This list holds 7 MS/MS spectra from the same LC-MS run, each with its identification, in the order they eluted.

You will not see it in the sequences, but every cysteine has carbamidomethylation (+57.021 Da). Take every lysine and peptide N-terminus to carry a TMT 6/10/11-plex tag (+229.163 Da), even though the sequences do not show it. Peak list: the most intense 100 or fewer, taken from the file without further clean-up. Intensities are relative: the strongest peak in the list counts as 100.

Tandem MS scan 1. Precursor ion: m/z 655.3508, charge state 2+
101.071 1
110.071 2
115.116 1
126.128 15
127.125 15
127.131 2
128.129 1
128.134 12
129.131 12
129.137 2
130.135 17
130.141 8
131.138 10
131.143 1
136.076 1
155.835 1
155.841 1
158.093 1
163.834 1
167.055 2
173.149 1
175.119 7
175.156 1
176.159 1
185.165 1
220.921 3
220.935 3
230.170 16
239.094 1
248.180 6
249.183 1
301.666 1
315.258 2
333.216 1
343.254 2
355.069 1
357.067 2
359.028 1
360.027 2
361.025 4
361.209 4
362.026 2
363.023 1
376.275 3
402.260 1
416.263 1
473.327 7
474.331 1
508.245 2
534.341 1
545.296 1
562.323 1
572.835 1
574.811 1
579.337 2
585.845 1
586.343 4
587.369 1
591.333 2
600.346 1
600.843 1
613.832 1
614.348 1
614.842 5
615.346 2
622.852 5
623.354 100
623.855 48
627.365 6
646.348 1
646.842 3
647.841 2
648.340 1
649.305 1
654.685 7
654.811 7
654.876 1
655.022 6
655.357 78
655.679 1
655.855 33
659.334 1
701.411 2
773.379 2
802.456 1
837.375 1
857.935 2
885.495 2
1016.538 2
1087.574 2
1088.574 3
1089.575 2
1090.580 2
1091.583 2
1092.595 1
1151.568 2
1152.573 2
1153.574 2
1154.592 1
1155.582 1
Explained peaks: 376.275 (y1) | 473.327 (y2) | 587.369 (y3) | 701.411 (y4) | 802.456 (y5) | 361.209 (b1) | 508.245 (b2) | 837.375 (b5) | 885.495 (y6-CH4SO) | 545.296 (b3-CH4SO) | 659.334 (b4-CH4SO) | 773.379 (b5-CH4SO) | 333.216 (a1) | 623.354 (precursor-CH4SO^2) | 646.348 (precursor-H2O^2) | 646.842 (precursor-NH3^2) | 655.357 (precursor^2) | 230.170 (intact tag) | 126.128 (tag reporter) | 127.125 (tag reporter) | 127.131 (tag reporter) | 128.129 (tag reporter) | 128.134 (tag reporter) | 129.131 (tag reporter) | 129.137 (tag reporter) | 130.135 (tag reporter) | 130.141 (tag reporter) | 131.138 (tag reporter) | 131.143 (tag reporter) | 474.331 (y2 M+1) | 623.855 (precursor-CH4SO^2 M+1) | 655.855 (precursor^2 M+1)
Peptide matches:
  MM[Oxidation]TNNPK (prob. 90%)
Observed mass: 1308.687 Da | Stretches of unproven order: none

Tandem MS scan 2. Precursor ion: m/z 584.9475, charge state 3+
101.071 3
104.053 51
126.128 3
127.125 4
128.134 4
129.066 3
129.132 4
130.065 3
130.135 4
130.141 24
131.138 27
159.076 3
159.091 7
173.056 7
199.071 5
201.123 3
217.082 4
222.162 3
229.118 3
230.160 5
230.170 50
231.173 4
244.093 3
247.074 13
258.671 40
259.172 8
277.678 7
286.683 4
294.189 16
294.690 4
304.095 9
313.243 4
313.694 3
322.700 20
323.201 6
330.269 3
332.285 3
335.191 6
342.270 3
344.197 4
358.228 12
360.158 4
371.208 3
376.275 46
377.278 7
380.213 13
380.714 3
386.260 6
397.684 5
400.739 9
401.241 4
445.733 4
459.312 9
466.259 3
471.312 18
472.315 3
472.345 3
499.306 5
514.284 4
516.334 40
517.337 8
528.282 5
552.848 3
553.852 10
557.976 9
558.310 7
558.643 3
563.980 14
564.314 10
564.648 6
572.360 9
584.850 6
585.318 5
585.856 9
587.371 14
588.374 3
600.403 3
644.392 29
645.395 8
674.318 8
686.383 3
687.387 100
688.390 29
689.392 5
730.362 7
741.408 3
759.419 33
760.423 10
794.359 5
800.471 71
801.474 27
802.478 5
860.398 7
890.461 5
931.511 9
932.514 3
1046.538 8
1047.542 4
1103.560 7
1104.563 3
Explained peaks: 794.359 (y7) | 397.684 (y7^2) | 674.318 (b4) | 860.398 (b5) | 730.362 (y7-CH4SO) | 104.053 (Imm-M) | 159.091 (Imm-W) | 230.170 (intact tag) | 126.128 (tag reporter) | 127.125 (tag reporter) | 128.134 (tag reporter) | 129.132 (tag reporter) | 130.135 (tag reporter) | 130.141 (tag reporter) | 131.138 (tag reporter) | 231.173 (intact tag M+1)
Peptide matches:
  EEGEWVPNM[Oxidation]FGGR (prob. 85%)
Observed mass: 1751.821 Da | Stretches of unproven order: E1-E4, P7-R13

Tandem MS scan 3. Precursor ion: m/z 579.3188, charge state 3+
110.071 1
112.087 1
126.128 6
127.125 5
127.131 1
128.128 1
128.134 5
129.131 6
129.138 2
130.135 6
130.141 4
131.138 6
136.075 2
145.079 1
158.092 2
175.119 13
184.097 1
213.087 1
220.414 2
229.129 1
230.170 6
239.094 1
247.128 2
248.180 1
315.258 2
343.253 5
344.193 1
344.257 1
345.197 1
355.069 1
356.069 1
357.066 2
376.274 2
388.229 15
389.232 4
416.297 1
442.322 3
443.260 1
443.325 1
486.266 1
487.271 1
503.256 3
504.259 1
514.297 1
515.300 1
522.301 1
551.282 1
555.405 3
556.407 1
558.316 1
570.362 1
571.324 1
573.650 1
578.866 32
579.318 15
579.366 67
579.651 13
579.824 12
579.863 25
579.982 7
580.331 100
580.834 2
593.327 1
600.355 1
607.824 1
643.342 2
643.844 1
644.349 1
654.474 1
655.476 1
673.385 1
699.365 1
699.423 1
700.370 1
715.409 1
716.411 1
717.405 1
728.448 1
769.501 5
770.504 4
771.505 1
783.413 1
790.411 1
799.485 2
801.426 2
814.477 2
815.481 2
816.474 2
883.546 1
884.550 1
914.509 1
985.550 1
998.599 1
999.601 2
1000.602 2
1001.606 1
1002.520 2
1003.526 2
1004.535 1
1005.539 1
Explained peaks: 175.119 (y1) | 522.301 (y4) | 570.362 (b3) | 551.282 (b7^2) | 607.824 (b8^2) | 643.342 (b9^2) | 158.092 (y1-NH3) | 579.318 (precursor^3) | 112.087 (Imm-R-NH3) | 136.075 (Imm-Y) | 230.170 (intact tag) | 126.128 (tag reporter) | 127.125 (tag reporter) | 127.131 (tag reporter) | 128.128 (tag reporter) | 128.134 (tag reporter) | 129.131 (tag reporter) | 129.138 (tag reporter) | 130.135 (tag reporter) | 130.141 (tag reporter) | 131.138 (tag reporter) | 579.651 (precursor^3 M+1) | 579.982 (precursor^3 M+2) | 643.844 (b9^2 M+1) | 644.349 (b9^2 M+2)
Peptide matches:
  RPSLEECLAYLR (prob. 99%)
Observed mass: 1734.935 Da | Stretches of unproven order: R1-S3, L4-C7, Y10-L11

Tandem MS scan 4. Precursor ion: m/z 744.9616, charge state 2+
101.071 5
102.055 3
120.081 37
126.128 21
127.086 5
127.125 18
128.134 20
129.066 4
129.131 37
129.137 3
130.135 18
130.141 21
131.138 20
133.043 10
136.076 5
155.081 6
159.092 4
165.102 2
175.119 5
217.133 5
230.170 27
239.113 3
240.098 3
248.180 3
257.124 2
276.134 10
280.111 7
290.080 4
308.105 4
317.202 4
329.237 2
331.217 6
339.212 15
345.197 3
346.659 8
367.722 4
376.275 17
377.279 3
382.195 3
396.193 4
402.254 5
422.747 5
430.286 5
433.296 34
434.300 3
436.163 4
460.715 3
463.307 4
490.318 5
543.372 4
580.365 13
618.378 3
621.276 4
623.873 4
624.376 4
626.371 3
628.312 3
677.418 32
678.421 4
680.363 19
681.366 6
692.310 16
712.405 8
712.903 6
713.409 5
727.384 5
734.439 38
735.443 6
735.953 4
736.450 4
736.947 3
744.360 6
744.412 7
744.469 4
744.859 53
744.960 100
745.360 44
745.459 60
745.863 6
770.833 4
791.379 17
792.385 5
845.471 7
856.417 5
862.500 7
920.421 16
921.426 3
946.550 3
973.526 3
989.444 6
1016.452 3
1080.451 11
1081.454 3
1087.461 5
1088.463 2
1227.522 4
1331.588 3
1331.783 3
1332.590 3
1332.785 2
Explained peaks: 376.275 (y1) | 490.318 (y2) | 618.378 (y3) | 946.550 (y6) | 317.202 (b1) | 430.286 (b2) | 543.372 (b3) | 744.960 (precursor^2) | 101.071 (Imm-Q) | 230.170 (intact tag) | 126.128 (tag reporter) | 127.125 (tag reporter) | 128.134 (tag reporter) | 129.131 (tag reporter) | 129.137 (tag reporter) | 130.135 (tag reporter) | 130.141 (tag reporter) | 131.138 (tag reporter) | 377.279 (y1 M+1) | 745.459 (precursor^2 M+1)
Peptide matches:
  SLLQSIQNK (prob. 90%)
Observed mass: 1487.909 Da | Stretches of unproven order: Q4-I6

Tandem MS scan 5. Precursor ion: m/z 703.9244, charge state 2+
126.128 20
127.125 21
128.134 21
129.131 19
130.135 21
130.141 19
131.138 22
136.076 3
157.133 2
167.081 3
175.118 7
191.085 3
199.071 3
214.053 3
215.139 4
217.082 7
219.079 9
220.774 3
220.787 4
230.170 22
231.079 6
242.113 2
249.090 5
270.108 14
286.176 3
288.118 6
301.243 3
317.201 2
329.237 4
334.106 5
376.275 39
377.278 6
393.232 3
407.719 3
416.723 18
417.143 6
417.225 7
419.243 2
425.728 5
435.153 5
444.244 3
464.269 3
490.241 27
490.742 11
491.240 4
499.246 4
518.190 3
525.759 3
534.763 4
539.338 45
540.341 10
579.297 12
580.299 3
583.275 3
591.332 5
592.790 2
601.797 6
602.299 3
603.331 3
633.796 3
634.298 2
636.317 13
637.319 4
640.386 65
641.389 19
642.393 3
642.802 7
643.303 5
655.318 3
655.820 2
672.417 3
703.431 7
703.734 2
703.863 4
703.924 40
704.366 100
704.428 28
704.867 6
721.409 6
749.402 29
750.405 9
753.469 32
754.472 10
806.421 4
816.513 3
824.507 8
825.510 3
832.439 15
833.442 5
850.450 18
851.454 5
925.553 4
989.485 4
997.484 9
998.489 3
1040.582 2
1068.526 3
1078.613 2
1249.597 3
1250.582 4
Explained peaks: 376.275 (y1) | 816.513 (y5) | 1078.613 (y7) | 329.237 (b1) | 591.332 (b3) | 301.243 (a1) | 703.924 (precursor^2) | 230.170 (intact tag) | 126.128 (tag reporter) | 127.125 (tag reporter) | 128.134 (tag reporter) | 129.131 (tag reporter) | 130.135 (tag reporter) | 130.141 (tag reporter) | 131.138 (tag reporter) | 377.278 (y1 M+1) | 704.428 (precursor^2 M+1)
Peptide matches:
  VFDVQVNK (prob. 90%)
Observed mass: 1405.834 Da | Stretches of unproven order: F2-D3, V4-N7
Probable second peptide in the scan: YADGLTM[Oxidation]ADTAITYK (3+), giving 464.269 (b2) | 539.338 (y2) | 579.297 (b3) | 636.317 (b4) | 640.386 (y3) | 749.402 (b5) | 753.469 (y4) | 824.507 (y5) | 850.450 (b6) | 925.553 (y6) | 997.484 (b7) | 1040.582 (y7) | 1068.526 (b8)

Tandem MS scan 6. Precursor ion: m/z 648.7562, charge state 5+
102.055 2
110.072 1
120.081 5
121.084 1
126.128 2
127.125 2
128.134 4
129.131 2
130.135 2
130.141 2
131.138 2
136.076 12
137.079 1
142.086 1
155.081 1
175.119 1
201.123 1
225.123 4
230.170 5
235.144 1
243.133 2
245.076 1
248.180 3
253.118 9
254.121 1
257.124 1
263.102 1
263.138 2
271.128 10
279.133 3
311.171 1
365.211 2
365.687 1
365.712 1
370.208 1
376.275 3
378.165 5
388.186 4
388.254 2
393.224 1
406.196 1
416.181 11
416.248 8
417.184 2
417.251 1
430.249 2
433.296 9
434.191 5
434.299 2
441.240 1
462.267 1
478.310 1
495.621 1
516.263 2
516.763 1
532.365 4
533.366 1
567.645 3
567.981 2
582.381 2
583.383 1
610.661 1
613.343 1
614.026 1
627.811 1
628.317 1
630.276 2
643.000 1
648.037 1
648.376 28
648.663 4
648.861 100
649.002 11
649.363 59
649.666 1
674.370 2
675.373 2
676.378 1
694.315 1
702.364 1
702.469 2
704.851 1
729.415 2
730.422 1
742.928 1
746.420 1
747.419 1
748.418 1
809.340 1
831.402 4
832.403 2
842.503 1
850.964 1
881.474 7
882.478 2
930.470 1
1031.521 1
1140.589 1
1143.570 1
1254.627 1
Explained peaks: 376.275 (y1) | 433.296 (y2) | 532.365 (y3) | 702.469 (y5) | 478.310 (y8^2) | 702.364 (b5) | 831.402 (b6) | 930.470 (b7) | 1031.521 (b8) | 628.317 (b4-NH3) | 674.370 (a5) | 102.055 (Imm-E) | 230.170 (intact tag) | 126.128 (tag reporter) | 127.125 (tag reporter) | 128.134 (tag reporter) | 129.131 (tag reporter) | 130.135 (tag reporter) | 130.141 (tag reporter) | 131.138 (tag reporter) | 434.299 (y2 M+1) | 533.366 (y3 M+1) | 832.403 (b6 M+1)
Peptide matches:
  ETQGGEVTPSGWRPGSTTLNPGVGLVGK (prob. 90%)
Observed mass: 3238.745 Da | Stretches of unproven order: E1-G5, P9-N20, P21-V23, G24-L25

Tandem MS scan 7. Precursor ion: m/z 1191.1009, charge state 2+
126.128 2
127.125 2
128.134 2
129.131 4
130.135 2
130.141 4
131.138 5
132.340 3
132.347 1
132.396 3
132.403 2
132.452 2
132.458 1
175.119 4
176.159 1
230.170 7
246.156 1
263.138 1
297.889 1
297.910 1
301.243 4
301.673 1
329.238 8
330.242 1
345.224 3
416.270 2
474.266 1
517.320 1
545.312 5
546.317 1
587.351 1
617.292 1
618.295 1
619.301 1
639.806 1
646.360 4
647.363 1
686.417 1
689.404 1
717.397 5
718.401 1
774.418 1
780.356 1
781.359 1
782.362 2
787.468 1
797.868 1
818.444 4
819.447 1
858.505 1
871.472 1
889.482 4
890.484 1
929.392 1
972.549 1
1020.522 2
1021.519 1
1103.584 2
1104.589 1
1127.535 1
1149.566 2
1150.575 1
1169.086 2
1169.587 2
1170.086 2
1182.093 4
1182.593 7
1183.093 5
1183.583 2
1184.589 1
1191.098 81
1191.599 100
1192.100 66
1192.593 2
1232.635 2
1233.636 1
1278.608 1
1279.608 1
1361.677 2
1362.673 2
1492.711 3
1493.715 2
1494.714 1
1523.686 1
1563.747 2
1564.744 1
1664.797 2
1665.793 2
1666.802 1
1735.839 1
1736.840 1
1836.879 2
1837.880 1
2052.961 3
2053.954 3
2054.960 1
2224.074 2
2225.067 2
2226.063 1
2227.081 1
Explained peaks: 175.119 (y1) | 246.156 (y2) | 345.224 (y3) | 474.266 (y4) | 587.351 (y5) | 686.417 (y6) | 787.468 (y7) | 858.505 (y8) | 972.549 (y9) | 1103.584 (y10) | 1232.635 (y11) | 1361.677 (y12) | 1492.711 (y13) | 1563.747 (y14) | 1664.797 (y15) | 1735.839 (y16) | 1836.879 (y17) | 2052.961 (y19) | 329.238 (b1) | 416.270 (b2) | 545.312 (b3) | 646.360 (b4) | 717.397 (b5) | 818.444 (b6) | 889.482 (b7) | 1020.522 (b8) | 1149.566 (b9) | 1278.608 (b10) | 1523.686 (b12) | 871.472 (b7-H2O) | 301.243 (a1) | 517.320 (a3) | 689.404 (a5) | 1182.093 (precursor-H2O^2) | 1182.593 (precursor-NH3^2) | 1191.098 (precursor^2) | 230.170 (intact tag) | 126.128 (tag reporter) | 127.125 (tag reporter) | 128.134 (tag reporter) | 129.131 (tag reporter) | 130.135 (tag reporter) | 130.141 (tag reporter) | 131.138 (tag reporter) | 330.242 (b1 M+1) | 546.317 (b3 M+1) | 647.363 (b4 M+1) | 718.401 (b5 M+1) | 819.447 (b6 M+1) | 890.484 (b7 M+1) | 1021.519 (b8 M+1) | 1104.589 (y10 M+1) | 1150.575 (b9 M+1) | 1183.093 (precursor-NH3^2 M+1) | 1191.599 (precursor^2 M+1) | 1192.100 (precursor^2 M+2) | 1192.593 (precursor^2 M+3) | 1233.636 (y11 M+1) | 1279.608 (b10 M+1) | 1362.673 (y12 M+1) | 1493.715 (y13 M+1) | 1494.714 (y13 M+2) | 1564.744 (y14 M+1) | 1665.793 (y15 M+1) | 1666.802 (y15 M+2) | 1736.840 (y16 M+1) | 1837.880 (y17 M+1) | 2053.954 (y19 M+1) | 2054.960 (y19 M+2)
Peptide matches:
  VSETATAMEEMNATVLEVAR (prob. 99%)
Observed mass: 2380.187 Da | Stretches of unproven order: none

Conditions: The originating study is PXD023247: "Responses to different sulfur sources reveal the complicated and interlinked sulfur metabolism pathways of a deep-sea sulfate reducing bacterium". The sample analysed here came from Oceanidesulfovibrio marinus. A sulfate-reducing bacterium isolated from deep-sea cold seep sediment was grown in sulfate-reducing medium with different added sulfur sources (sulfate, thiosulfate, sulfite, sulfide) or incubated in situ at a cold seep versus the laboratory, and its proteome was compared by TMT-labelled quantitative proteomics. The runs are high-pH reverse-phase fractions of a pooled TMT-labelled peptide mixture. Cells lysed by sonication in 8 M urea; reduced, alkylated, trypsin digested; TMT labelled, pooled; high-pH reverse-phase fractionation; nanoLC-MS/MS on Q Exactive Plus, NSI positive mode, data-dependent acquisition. Experimental condition: run type: fraction series; strain: CS1; material: cells. Digestion was done with trypsin. The mass spectrometer used was Q Exactive Plus, with HCD as the fragmentation method.